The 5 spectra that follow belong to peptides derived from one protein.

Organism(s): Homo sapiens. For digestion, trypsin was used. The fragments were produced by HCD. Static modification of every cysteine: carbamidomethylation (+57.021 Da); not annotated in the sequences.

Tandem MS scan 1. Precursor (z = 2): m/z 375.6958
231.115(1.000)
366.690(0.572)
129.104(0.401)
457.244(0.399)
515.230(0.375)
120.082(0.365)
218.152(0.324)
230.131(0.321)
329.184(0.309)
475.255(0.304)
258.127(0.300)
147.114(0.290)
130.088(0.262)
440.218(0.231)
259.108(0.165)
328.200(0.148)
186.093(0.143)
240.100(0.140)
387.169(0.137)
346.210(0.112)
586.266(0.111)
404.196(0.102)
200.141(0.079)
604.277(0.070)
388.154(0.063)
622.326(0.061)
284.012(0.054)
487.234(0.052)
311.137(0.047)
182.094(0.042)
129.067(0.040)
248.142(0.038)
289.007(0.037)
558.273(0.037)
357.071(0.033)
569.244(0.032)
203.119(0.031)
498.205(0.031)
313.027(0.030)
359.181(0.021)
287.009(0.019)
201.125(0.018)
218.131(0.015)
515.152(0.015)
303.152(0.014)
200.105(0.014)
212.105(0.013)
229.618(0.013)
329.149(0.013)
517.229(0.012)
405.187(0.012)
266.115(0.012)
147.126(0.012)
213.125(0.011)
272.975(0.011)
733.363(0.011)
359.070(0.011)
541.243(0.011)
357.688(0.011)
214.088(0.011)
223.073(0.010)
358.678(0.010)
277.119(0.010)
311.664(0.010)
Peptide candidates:
- QFEQAK (prob. 0.99)
Peaks accounted for:
- 366.690: parent-H2O^2+
- 129.104: y1-H2O
- 457.244: y4-H2O
- 515.230: b4-H2O
- 120.082: F immonium
- 218.152: y2
- 329.184: y3-NH3
- 475.255: y4
- 258.127: b2-H2O
- 147.114: y1
- 130.088: y1-NH3
- 259.108: b2-NH3
- 328.200: y3-H2O
- 387.169: b3-H2O
- 346.210: y3
- 586.266: b5-H2O
- 200.141: y2-H2O
- 604.277: b5
- 388.154: b3-NH3
- 622.326: y5
- 311.137: internal EQA-H2O
- 248.142: a2
- 201.125: y2-NH3
- 303.152: y5-NH3^2+
- 200.105: internal QA
- 229.618: y4-NH3^2+
- 329.149: internal EQA
- 277.119: internal FE
- 311.664: y5^2+

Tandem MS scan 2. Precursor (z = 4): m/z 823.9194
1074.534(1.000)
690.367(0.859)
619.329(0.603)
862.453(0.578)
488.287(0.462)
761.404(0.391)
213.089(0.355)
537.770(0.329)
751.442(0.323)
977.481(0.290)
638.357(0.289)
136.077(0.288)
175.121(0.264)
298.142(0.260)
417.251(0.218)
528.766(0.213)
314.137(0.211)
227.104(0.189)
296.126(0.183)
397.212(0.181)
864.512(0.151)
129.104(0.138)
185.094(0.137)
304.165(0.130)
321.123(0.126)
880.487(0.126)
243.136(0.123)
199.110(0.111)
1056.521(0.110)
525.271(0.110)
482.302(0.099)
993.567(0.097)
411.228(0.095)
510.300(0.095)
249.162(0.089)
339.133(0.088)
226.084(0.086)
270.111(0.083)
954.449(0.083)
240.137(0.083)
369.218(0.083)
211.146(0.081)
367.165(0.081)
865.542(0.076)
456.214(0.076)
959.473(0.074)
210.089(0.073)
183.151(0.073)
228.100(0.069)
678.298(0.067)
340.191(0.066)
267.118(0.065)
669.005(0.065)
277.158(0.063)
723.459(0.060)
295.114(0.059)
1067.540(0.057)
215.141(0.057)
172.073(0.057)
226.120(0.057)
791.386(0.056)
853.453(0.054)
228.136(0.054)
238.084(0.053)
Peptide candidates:
- LPEAVQLIEKASMMYLENGTPDTAAMALER (prob. 0.99)
Peaks accounted for:
- 1074.534: y10
- 690.367: y6
- 619.329: y5
- 862.453: y8
- 488.287: y4
- 761.404: y7
- 213.089: internal PD
- 537.770: y10^2+
- 751.442: b7
- 977.481: y9
- 638.357: b6
- 136.077: Y immonium
- 175.121: y1
- 298.142: internal PEA
- 417.251: y3
- 528.766: y10-H2O^2+
- 314.137: internal TPD
- 227.104: internal PE
- 296.126: internal TPD-H2O
- 397.212: internal PEAV
- 185.094: internal PD-CO
- 304.165: y2
- 243.136: internal IE
- 199.110: internal TP
- 1056.521: y10-H2O
- 525.271: internal PEAVQ
- 482.302: a5
- 993.567: b9
- 411.228: b4
- 510.300: b5
- 249.162: internal YL-CO
- 211.146: b2
- 456.214: internal PDTAA
- 959.473: y9-H2O
- 183.151: a2
- 340.191: b3
- 267.118: internal MY-CO
- 277.158: internal YL
- 295.114: internal MY
- 215.141: internal IE-CO
- 172.073: internal NG
- 228.136: internal VQ

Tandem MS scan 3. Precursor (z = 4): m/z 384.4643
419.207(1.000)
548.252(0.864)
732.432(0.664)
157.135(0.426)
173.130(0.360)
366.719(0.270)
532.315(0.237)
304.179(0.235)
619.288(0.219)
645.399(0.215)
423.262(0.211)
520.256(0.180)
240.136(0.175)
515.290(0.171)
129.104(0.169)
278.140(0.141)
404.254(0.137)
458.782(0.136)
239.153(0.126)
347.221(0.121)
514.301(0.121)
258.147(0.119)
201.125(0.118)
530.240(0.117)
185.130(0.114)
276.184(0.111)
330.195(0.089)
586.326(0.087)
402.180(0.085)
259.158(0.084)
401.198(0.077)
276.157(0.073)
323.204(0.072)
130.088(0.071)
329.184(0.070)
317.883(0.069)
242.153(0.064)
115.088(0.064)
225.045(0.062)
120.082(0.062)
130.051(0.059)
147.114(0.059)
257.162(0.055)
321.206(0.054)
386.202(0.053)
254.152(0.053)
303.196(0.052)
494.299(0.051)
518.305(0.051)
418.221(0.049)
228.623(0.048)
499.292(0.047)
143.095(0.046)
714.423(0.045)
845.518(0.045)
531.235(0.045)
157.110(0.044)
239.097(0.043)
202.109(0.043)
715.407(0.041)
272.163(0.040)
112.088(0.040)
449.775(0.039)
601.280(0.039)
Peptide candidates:
- RFDEAALSIQKEK (prob. 0.99)
Peaks accounted for:
- 419.207: b3
- 548.252: b4
- 732.432: y6
- 157.135: internal AL-CO
- 173.130: internal LS-CO
- 366.719: y6^2+
- 532.315: y4
- 304.179: b2
- 619.288: b5
- 645.399: y5
- 423.262: y7^2+
- 520.256: a4
- 515.290: y4-NH3
- 129.104: y1-H2O
- 404.254: y3
- 458.782: y8^2+
- 514.301: y4-H2O
- 258.147: y2-H2O
- 201.125: internal LS
- 530.240: b4-H2O
- 185.130: internal AL
- 276.184: a2
- 402.180: b3-NH3
- 401.198: b3-H2O
- 276.157: y2
- 323.204: y5^2+
- 130.088: y1-NH3
- 329.184: internal SIQ
- 242.153: internal IQ
- 120.082: F immonium
- 147.114: y1
- 257.162: internal QK
- 254.152: internal ALS-H2O
- 494.299: y9^2+
- 499.292: internal IQKE
- 714.423: y6-H2O
- 845.518: y7
- 715.407: y6-NH3
- 272.163: internal ALS
- 112.088: R-NH3 immonium
- 449.775: y8-H2O^2+
- 601.280: b5-H2O

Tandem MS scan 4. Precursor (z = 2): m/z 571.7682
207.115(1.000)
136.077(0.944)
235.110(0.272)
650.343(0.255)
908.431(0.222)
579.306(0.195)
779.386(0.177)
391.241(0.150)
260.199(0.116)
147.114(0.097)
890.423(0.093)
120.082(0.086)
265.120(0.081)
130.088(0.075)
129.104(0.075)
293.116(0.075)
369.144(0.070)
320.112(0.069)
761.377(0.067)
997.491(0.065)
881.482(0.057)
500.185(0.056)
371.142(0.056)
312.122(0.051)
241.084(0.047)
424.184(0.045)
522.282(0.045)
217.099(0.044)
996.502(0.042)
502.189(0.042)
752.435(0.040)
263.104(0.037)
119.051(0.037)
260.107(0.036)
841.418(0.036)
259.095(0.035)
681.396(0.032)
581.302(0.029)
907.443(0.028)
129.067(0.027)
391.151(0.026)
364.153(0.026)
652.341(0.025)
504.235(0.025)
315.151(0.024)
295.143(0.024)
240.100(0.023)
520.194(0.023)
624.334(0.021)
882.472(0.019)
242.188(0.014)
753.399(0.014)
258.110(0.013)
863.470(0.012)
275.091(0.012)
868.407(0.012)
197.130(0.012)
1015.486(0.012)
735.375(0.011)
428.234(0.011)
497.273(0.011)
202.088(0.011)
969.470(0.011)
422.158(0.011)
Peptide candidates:
- AYEQ(deam)AGMMLK (prob. 0.99)
Peaks accounted for:
- 207.115: a2
- 136.077: Y immonium
- 235.110: b2
- 650.343: y6
- 908.431: y8
- 579.306: y5
- 779.386: y7
- 391.241: y3
- 260.199: y2
- 147.114: y1
- 890.423: y8-H2O
- 265.120: internal YE-CO
- 130.088: y1-NH3
- 129.104: y1-H2O
- 293.116: internal YE
- 320.112: internal GMM
- 241.084: internal EQ(deam)-H2O
- 522.282: y4
- 217.099: b2-H2O
- 260.107: internal AGM
- 259.095: internal EQ(deam)
- 129.067: internal AG
- 391.151: internal AGMM
- 364.153: b3
- 242.188: y2-H2O
- 258.110: internal Q(deam)AG
- 422.158: internal YEQ(deam)

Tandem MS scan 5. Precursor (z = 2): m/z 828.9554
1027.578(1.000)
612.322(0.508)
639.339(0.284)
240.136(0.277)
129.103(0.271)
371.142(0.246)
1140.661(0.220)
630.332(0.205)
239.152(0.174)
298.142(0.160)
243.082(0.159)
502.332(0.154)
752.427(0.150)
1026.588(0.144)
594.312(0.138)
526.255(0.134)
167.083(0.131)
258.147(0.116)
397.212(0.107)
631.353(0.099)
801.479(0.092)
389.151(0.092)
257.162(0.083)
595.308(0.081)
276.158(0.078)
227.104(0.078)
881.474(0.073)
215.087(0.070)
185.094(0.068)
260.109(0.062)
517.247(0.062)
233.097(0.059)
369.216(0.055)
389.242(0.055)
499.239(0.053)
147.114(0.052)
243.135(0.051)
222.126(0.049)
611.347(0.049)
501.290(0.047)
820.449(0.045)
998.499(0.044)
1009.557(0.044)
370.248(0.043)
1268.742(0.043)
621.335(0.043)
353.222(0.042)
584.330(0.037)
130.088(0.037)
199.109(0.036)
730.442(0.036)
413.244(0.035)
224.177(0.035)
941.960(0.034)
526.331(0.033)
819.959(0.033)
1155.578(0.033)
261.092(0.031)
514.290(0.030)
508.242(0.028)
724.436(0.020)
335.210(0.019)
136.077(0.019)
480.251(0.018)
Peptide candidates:
- EMQKLPEAVQ(deam)LIEK (prob. 0.99)
Peaks accounted for:
- 1027.578: y9
- 612.322: b5-H2O
- 639.339: internal PEAVQ(deam)L
- 129.103: y1-H2O
- 371.142: b3-H2O
- 1140.661: y10
- 630.332: b5
- 298.142: internal PEA
- 243.082: b2-H2O
- 502.332: y4
- 526.255: internal PEAVQ(deam)
- 258.147: y2-H2O
- 397.212: internal PEAV
- 801.479: y7
- 389.151: b3
- 257.162: internal QK
- 276.158: y2
- 227.104: internal PE
- 260.109: internal MQ
- 517.247: b4
- 233.097: a2
- 389.242: y3
- 499.239: b4-H2O
- 147.114: y1
- 243.135: internal Q(deam)L
- 501.290: internal MQKL
- 820.449: parent-NH3^2+
- 1009.557: y9-H2O
- 370.248: internal QKL
- 1268.742: y11
- 130.088: y1-NH3
- 199.109: internal PE-CO
- 730.442: y6
- 413.244: internal AVQ(deam)L
- 1155.578: b10
- 261.092: b2
- 514.290: y9^2+

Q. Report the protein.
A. Gamma-soluble NSF attachment protein (NAPG, Q99747).

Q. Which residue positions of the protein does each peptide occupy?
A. QFEQAK (50-55), AYEQAGMMLK (77-86), EMQKLPEAVQLIEK (87-100), LPEAVQLIEKASMMYLENGTPDTAAMALER (91-120), RFDEAALSIQKEK (169-181).

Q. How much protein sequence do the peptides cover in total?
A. 63 out of 312 residues (20%).